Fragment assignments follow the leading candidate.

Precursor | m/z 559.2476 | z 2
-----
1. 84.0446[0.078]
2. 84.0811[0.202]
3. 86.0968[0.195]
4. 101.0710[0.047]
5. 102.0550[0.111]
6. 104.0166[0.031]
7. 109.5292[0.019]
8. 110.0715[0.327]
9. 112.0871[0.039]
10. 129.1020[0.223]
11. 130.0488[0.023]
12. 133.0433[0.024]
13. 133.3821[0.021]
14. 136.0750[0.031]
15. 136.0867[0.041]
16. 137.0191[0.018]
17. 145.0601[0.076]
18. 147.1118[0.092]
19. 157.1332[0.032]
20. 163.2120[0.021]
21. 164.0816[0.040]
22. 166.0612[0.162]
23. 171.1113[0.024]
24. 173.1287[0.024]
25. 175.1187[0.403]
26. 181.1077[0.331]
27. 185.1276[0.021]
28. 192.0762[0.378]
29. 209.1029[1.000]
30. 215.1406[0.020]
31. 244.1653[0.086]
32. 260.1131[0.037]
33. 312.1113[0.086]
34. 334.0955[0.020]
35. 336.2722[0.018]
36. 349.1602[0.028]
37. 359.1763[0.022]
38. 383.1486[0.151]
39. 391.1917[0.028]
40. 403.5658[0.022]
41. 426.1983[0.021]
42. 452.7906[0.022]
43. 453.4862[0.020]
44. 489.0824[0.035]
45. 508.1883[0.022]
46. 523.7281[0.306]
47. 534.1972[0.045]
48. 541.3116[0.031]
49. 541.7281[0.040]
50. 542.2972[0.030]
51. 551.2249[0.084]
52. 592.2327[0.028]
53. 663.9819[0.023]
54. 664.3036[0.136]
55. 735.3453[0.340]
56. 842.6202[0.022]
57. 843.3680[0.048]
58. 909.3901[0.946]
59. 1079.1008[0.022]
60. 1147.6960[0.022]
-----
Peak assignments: 175.1187 -> y1, 391.1917 -> y3, 551.2249 -> y4, 664.3036 -> y5, 735.3453 -> y6, 909.3901 -> y7, 523.7281 -> y8(2+), 209.1029 -> b2, 383.1486 -> b3, 534.1972 -> y4-17, 181.1077 -> a2, 157.1332 -> internal-AI-28, 185.1276 -> internal-AI, 312.1113 -> internal-HC(pam), 359.1763 -> internal-C(pam)AI, 86.0968 -> immonium L/I, 110.0715 -> immonium H, 112.0871 -> immonium R-17, 133.0433 -> immonium C(cam)
Best match: AHC(pam)AIC(cam)TDR
Match confidence: 0.75
Measured neutral mass: 1116.481 Da

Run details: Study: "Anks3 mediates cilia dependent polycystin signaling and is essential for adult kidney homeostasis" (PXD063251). The sample was sourced from Mus musculus. Sample details: strain: Pkd1 flox/flox; Pax8rtTA; TetOCre; material: primary kidney cell culture; extract: anti-Anks3 immunoprecipitate, 75 kDa gel band. The enzyme used for digestion was trypsin. Analysis was carried out on Q Exactive Plus.